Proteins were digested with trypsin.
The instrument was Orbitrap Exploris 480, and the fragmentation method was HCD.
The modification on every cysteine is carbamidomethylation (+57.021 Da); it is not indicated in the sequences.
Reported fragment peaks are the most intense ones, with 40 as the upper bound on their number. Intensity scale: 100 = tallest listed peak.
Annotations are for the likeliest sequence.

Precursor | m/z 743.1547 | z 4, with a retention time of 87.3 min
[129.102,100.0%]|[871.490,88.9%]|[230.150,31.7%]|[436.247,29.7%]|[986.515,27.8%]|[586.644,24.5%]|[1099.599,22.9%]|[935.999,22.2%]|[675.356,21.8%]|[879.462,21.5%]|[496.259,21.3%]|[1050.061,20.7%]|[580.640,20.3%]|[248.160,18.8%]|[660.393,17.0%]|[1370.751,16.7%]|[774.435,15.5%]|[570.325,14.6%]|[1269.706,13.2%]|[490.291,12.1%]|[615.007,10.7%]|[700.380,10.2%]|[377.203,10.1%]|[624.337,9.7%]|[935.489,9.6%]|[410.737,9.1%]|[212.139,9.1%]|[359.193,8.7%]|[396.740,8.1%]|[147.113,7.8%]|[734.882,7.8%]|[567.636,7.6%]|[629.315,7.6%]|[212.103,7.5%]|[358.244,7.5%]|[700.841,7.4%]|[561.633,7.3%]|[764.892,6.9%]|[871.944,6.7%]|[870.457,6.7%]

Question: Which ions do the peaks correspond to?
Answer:
y1 +K	147.113
y2 +T	248.160
y3 +E	377.203
y4 +I	490.291
y6 +GL	660.393
y7 +N	774.435
y8 +P	871.490
y8 2+	436.247
y9 +D	986.515
y10 +L	1099.599
y12 +GI	1269.706
y13 +T	1370.751
b2 +TK	230.150
b3 +K	358.244
b5 +PD	570.325
b7 2+ +LH	410.737
b12 2+	675.356
b13 3+ +H	496.259
b15 3+ +LT	567.636
b16 2+ +G	879.462
b16 3+	586.644
b17 2+ +I	935.999
b17 3+	624.337
b19 2+ +LD	1050.061
b19 3+	700.380
y1-H2O	129.102
y3-H2O	359.193
b2-H2O	212.139
b13-H2O 2+	734.882
b16-H2O 2+	870.457
PN internal	212.103

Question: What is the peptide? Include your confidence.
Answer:
1. TKKPDLHTAEVEHLTGILDPNGLIETK [confident, 99%]

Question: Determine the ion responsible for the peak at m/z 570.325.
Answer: m/z 570.325 is b5: the first 5 residues (TKKPD), charge 1+.

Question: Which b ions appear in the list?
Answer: b2, b3, b5, b7, b12, b13, b15, b16, b17 and b19.

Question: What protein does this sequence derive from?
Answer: Protein 4.1 homolog isoform X1 (LOC113494423, A0A7E5VJS5), residues 2095 to 2121.